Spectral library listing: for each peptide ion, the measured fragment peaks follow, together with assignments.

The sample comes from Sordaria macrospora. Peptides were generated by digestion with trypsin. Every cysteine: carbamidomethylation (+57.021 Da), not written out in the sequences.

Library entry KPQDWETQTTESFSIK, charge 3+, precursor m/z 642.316
136.072=8
147.113=13 [y1]
159.077=23
159.092=60 [W immonium]
185.092=8
197.894=6
213.087=6
226.118=6 [b4-H2O++]
226.154=12 [b2]
230.113=11 [internal TQ]
249.160=9
260.198=8 [y2]
328.129=7
341.144=11 [internal PQD]
345.156=10
346.138=8
347.230=15 [y3]
469.239=13 [b4]
494.290=15
522.267=13
581.328=40 [y5]
655.316=46 [b5]
710.370=48 [y6]
739.308=8
756.355=9
766.354=6 [b6-H2O]
784.361=77 [b6]
811.418=65 [y7]
822.375=44
867.399=22 [b7-H2O]
876.439=6
885.410=32 [b7]
893.442=14
912.466=100 [y8]
921.444=72
1007.535=15
1013.467=17 [b8]
1022.518=7 [y9-H2O]
1023.496=16 [y9-NH3]
1107.517=13
Estimated confidence: 99%

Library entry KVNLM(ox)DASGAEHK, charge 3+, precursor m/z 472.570
110.071=19 [H immonium]
129.102=28 [y1-H2O]
147.113=6 [y1]
156.077=8
159.076=6 [internal AS]
200.140=5
263.069=7 [internal M(ox)D]
266.161=13 [y2-H2O]
267.109=6 [internal EH]
271.139=6 [y5++]
284.172=29 [y2]
301.670=13 [b5++]
325.188=6 [b3-NH3]
327.183=10
342.212=6 [b3]
350.670=6 [b6-NH3++]
359.183=8 [b6++]
367.174=5
427.301=6 [a4]
438.271=11 [b4-NH3]
454.204=8
455.297=35 [b4]
482.199=14
484.249=7 [y4]
490.197=7 [internal NLM(ox)D]
500.207=7
523.260=5 [y5-H2O]
538.335=8 [b5-CH4SO]
541.272=42 [y5]
602.339=5 [b5]
610.295=9 [y6-H2O]
628.305=100 [y6]
636.329=9
653.363=13 [b6-CH4SO]
699.343=11 [y7]
700.329=8 [b6-NH3]
717.361=66 [b6]
788.395=6 [b7]
796.351=5 [y8-H2O]
814.369=18 [y8]
Estimated confidence: 99%

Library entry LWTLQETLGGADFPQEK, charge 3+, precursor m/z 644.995
136.073=6
141.066=5
141.102=14
147.113=10 [y1]
159.076=9
159.091=7 [W immonium]
186.087=4 [internal GGA]
187.144=11 [internal TL-CO]
199.180=4
213.086=7
215.138=6 [internal TL]
226.118=14 [internal PQ]
235.108=6
258.111=7 [internal QE]
258.143=4 [y2-H2O]
272.173=13 [a2]
276.156=9 [y2]
300.171=24 [b2]
355.162=15 [internal PQE]
373.176=10 [y6-H2O++]
383.206=8 [b3-H2O]
387.188=5 [y3-NH3]
401.218=11 [b3]
466.231=5
484.250=4
496.292=4 [b4-H2O]
501.265=100 [y4]
648.335=50 [y5]
763.354=26 [y6]
764.367=16
772.408=5
792.428=8
834.394=7 [y7]
836.422=4
854.434=17 [b7-H2O]
891.420=25 [y8]
948.444=71 [y9]
1006.565=4
1061.517=4 [y10]
1063.560=5
Estimated confidence: 99%

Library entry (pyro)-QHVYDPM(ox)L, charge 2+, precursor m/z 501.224
70.062=7
72.081=13 [V immonium]
84.045=3 [a1]
84.081=3
86.097=62 [L/I immonium]
110.071=7 [H immonium]
120.081=7
129.102=5
132.102=18 [y1]
136.075=6 [Y immonium]
147.112=3
153.102=3
175.119=4
181.049=8
181.097=4
199.107=6
201.122=2
215.139=6 [y2-CH4SO]
217.134=3
221.103=18 [a2]
245.095=15 [internal PM(ox)]
249.098=67 [b2]
249.159=2
279.136=6 [y2]
312.192=21 [y3-CH4SO]
320.170=8 [a3]
348.166=36 [b3]
362.157=3 [b6++]
373.206=2
376.190=14 [y3]
427.216=4 [y4-CH4SO]
469.223=8 [p-CH4SO++]
483.234=5 [a4]
511.229=10 [b4]
580.248=2
590.282=8 [y5-CH4SO]
608.244=3 [b5-H2O]
626.256=100 [b5]
689.344=6 [y6-CH4SO]
723.305=17 [b6]
Estimated confidence: 99%